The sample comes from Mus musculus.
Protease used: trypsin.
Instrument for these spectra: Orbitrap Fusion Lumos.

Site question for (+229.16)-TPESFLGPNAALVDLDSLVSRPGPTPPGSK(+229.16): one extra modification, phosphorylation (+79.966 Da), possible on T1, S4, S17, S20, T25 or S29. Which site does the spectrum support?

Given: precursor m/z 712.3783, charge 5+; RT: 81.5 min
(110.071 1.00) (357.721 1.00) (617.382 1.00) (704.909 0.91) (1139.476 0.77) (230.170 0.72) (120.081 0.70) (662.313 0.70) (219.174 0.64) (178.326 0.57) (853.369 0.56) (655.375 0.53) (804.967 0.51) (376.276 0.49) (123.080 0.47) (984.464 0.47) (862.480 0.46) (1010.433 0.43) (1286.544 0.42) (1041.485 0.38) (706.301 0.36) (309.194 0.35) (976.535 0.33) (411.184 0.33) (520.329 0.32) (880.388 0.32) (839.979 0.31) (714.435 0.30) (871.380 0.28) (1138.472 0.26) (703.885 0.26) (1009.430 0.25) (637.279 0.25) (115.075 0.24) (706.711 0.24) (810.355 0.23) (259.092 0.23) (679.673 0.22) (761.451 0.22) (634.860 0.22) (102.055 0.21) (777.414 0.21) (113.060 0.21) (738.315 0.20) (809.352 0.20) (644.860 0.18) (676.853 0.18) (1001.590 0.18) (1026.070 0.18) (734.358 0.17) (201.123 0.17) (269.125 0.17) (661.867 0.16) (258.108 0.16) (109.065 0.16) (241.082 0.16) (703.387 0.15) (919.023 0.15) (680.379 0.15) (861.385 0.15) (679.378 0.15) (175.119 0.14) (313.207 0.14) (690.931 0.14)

Agreement with b1 at 411.184 and b3 at 637.279 is found for T1 but not for S4. A modification at T1 accounts for y14^2+ at 804.967, y15^2+ at 862.480 and b6 at 984.464, whereas one at S17 does not. Take y11^2+ at 655.375, y12^2+ at 704.909 and y14^2+ at 804.967: this evidence fits T1 and not S20. The modification is on T1: (+229.16)-T(+79.97)PESFLGPNAALVDLDSLVSRPGPTPPGSK(+229.16).

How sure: confident
Matched peaks:
- y1, 376.276
- y3, 520.329
- y4, 617.382
- y4^2+, 309.194
- y5, 714.435
- y5^2+, 357.721
- y11^2+, 655.375
- y12^2+, 704.909
- y13^2+, 761.451
- y14^2+, 804.967
- y15^2+, 862.480
- y16^2+, 919.023
- y17^2+, 976.535
- y18^2+, 1026.070
- b1, 411.184
- b3, 637.279
- b5, 871.380
- b6, 984.464
- b7, 1041.485
- b4-H2O, 706.301
- b5-H2O, 853.369
- internal SL, 201.123
- internal GPN, 269.125
- imm. E, 102.055
- imm. F, 120.081
- cleaved tag, 230.170